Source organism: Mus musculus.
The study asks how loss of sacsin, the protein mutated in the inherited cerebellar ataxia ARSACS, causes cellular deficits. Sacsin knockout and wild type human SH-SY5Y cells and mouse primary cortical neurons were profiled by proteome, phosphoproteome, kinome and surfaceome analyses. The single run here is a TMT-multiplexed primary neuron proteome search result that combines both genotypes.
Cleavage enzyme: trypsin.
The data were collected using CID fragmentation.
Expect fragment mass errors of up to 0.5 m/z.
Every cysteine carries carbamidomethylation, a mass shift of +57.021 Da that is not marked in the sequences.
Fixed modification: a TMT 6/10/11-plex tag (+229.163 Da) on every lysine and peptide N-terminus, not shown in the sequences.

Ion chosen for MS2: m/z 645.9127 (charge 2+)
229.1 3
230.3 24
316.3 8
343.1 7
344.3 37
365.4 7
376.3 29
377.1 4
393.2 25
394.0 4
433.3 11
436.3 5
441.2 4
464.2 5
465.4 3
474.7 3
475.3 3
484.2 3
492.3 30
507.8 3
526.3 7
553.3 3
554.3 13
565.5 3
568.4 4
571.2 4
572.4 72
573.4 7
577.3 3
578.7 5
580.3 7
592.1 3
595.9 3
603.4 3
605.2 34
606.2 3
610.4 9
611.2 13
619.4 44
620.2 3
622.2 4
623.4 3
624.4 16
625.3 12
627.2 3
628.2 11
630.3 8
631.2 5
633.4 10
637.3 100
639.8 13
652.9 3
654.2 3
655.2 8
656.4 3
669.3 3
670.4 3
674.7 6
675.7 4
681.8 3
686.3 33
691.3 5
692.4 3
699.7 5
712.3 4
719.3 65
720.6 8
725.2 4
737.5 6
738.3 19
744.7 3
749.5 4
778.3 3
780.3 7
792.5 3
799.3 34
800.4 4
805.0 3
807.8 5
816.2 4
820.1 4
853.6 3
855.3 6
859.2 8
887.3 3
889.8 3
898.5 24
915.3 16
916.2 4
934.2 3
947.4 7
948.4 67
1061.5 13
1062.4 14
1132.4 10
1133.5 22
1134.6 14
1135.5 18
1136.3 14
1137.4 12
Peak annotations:
| m/z | ion |
|---|---|
| 376.3 | y1 |
| 475.3 | y2 |
| 572.4 | y3 |
| 686.3 | y4 |
| 898.5 | y6 |
| 393.2 | b1 |
| 492.3 | b2 |
| 605.2 | b3 |
| 719.3 | b4 |
| 554.3 | y3-H2O |
| 669.3 | y4-NH3 |
| 464.2 | a2 |
| 577.3 | a3 |
| 799.3 | y5 or b5-NH3 |
| 637.3 | p-H2O++ |
| 377.1 | y1 isotope |
| 394.0 | b1 isotope |
| 573.4 | y3 isotope |
| 606.2 | b3 isotope |
What it could be:
- YVLNPVK - 0.99
Modifications: only the fixed ones
Formula: C56[13C]8H105N11[15N]2O14
Error: -0.4 ppm
Explained intensity: 42%
Bonds covered: 6 of 6
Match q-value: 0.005
Observed mass: 1289.811 Da
Order taken from the database: none